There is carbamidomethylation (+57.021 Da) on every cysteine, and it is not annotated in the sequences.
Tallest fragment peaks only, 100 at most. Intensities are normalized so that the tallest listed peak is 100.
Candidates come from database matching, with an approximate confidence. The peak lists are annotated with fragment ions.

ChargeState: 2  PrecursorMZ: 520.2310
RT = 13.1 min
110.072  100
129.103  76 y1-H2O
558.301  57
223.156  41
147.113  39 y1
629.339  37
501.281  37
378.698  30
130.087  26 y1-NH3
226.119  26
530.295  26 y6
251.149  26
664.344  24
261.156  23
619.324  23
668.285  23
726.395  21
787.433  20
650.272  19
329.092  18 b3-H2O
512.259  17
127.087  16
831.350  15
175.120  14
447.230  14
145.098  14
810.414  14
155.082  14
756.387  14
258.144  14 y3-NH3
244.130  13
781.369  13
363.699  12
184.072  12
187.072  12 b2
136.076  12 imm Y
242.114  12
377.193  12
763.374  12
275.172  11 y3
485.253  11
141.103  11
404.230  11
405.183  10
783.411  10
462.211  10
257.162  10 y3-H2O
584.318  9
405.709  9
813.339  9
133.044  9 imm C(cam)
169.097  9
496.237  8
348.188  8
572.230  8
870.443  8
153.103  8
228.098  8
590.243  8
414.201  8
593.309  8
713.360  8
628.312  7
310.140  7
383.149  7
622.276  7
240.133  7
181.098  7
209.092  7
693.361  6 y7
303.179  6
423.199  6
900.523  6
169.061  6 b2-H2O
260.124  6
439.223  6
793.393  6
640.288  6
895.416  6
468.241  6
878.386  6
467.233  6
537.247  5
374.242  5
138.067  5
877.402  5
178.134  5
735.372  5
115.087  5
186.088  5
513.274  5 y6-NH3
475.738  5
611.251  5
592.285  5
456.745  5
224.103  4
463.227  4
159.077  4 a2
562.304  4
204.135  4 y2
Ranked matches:
* EGCYPASAGK, good, 90%
Theoretical neutral mass: 1038.4440 Da; Mass error: +3.3 ppm; Explained intensity: 20%; Protein: Reelin (RELN, P78509); Position in protein: 1336-1345; Species: Homo sapiens; Stretches of unproven order: E1-G2, P5-S7

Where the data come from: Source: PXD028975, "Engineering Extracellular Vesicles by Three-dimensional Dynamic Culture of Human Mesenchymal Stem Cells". This one is from Homo sapiens. The protease here was trypsin. What were the spectra measured on? Q Exactive HF.